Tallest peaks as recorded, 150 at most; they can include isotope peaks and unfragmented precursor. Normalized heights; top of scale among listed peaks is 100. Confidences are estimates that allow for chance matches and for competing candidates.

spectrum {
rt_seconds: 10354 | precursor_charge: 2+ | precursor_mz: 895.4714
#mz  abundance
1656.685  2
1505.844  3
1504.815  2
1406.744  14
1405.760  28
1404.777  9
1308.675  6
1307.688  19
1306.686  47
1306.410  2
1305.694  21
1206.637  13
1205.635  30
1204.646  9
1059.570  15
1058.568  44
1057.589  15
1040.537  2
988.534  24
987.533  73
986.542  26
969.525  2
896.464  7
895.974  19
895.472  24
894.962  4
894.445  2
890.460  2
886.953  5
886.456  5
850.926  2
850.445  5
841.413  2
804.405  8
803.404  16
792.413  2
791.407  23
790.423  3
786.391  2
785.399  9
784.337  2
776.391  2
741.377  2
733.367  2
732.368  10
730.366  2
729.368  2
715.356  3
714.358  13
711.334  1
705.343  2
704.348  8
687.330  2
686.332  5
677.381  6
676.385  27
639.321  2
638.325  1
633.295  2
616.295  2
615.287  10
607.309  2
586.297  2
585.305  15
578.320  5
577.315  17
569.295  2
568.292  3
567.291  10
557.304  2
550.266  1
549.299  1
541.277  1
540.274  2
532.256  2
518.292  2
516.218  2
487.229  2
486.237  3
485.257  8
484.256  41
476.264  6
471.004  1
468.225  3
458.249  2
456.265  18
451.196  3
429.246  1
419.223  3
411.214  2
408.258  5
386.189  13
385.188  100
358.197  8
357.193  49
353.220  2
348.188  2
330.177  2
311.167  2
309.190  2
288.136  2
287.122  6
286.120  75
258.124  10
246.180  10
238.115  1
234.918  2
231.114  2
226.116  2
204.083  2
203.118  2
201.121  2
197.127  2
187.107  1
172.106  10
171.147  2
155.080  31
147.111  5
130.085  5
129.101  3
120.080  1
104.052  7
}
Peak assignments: 104.052: immonium M, 120.080: immonium F, 129.101: y(1)-18, 130.085: y(1)-17, 147.111: y(1), 155.080: b(2), 197.127: internal PV, 201.121: internal VT, 203.118: internal MV-28, 231.114: internal MV, 246.180: y(2), 258.124: a(3), 286.120: b(3), 287.122: b(3) isotope, 288.136: internal GMV, 330.177: internal VTF-18, 348.188: internal VTF, 357.193: a(4), 358.197: a(4) isotope, 385.188: b(4), 386.189: b(4) isotope, 419.223: internal VTFA, 476.264: y(4), 484.256: b(5), 485.257: b(5) isotope, 557.304: a(6), 567.291: b(6)-18, 568.292: b(6)-18 isotope, 569.295: b(6)-18 2nd isotope, 577.315: y(5), 578.320: y(5) isotope, 585.305: b(6), 676.385: y(6), 714.358: b(7)-18, 715.356: b(7)-18 isotope, 732.368: b(7), 733.367: b(7) isotope, 785.399: b(8)-18, 791.407: y(7), 792.413: y(7) isotope, 803.404: b(8), 804.405: b(8) isotope, 886.456: prec-18^2, 886.953: prec-18^2 isotope, 895.472: prec^2, 895.974: prec^2 isotope, 969.525: y(9)-18, 987.533: y(9), 988.534: y(9) isotope, 1058.568: y(10), 1059.570: y(10) isotope, 1205.635: y(11), 1206.637: y(11) isotope, 1306.686: y(12), 1307.688: y(12) isotope, 1405.760: y(13), 1504.815: y(14)
Match: PGMVVTFAPVN(+0.98)VTTEVK, 99%
Modified residues: deamidation on N11
Chemical formula: C81H132N18O25S
Precursor error: -2.8 ppm
Explained intensity: 77%
Precursor neutral mass: 1788.928 Da
Stretches of unproven order: P1-G2, P9-V10, T14-E15

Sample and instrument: Derived from Homo sapiens. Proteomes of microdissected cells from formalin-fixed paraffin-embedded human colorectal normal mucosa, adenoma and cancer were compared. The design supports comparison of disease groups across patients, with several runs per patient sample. Digestion enzyme: trypsin. Dissociation method: HCD.